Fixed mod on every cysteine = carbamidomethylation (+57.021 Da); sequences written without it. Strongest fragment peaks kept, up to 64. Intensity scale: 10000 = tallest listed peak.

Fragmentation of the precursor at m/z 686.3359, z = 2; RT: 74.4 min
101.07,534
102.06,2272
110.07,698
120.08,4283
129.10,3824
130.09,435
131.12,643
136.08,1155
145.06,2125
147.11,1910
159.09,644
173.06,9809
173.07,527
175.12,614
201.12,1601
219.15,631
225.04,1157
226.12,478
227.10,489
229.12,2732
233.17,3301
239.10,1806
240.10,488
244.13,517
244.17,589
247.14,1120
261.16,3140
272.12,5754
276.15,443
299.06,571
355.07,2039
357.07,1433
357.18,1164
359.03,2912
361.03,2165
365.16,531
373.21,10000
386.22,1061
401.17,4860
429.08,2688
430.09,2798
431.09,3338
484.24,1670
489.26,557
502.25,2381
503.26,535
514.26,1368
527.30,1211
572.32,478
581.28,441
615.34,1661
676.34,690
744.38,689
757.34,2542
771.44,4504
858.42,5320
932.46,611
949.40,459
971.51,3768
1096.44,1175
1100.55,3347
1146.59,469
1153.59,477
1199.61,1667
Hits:
- [Carbamyl]-EVELNELEPEK [very high]
Molecular formula: C58H94N14O24
Bonds covered: 10 of 10
Protein: Amino acid transporter heavy chain SLC3A2 (SLC3A2, P08195)
Species: Homo sapiens
Residues whose order the peaks leave open: none
Fragment ions:
  147.11 y1
  276.15 y2
  373.21 y3
  502.25 y4
  615.34 y5
  744.38 y6
  858.42 y7
  971.51 y8
  1100.55 y9
  1199.61 y10
  173.06 b1
  272.12 b2
  401.17 b3
  514.26 b4
  757.34 b6
  129.10 y1-H2O
  130.09 y1-NH3
  484.24 y4-H2O
  145.06 a1
  244.13 a2
  201.12 internal-VE-CO
  227.10 internal-EP
  229.12 internal-VE
  102.06 imm E

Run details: organism=Homo sapiens. The sample: strain: U2OS; extract: His10-SUMO-2 conjugate purification (denaturing). Digested with trypsin. Frag. method: HCD.